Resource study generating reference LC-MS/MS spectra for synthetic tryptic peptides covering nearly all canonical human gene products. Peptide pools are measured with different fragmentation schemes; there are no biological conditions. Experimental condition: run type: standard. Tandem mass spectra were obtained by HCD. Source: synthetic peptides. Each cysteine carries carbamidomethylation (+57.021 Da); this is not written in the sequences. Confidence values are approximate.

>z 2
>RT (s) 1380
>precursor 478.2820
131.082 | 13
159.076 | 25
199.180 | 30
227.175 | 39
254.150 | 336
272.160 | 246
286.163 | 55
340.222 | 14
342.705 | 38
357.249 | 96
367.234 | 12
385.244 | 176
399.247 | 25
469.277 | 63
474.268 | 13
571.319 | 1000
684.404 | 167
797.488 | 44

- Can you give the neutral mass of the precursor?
  The neutral mass is 954.549 Da, from (m/z − 1.00728) × 2.

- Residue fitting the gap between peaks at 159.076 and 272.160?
  The match is leucine or isoleucine (L/I): gap 113.084, residue mass 113.084.

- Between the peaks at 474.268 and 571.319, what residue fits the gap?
  The separation is 97.051, consistent with proline (P) at residue mass 97.053.

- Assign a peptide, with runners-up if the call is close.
  1. GTIIPAQQK (prob. 0.99)

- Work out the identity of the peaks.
  131.082 a2, 159.076 b2, 199.180 int. II-CO, 227.175 int. II, 254.150 b3-H2O, 272.160 b3, 286.163 y5++, 342.705 y6++, 357.249 a4, 367.234 b4-H2O, 385.244 b4, 399.247 y7++, 469.277 prec-H2O++, 474.268 y4, 571.319 y5, 684.404 y6, 797.488 y7

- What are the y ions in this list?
  y4, y5, y6 and y7.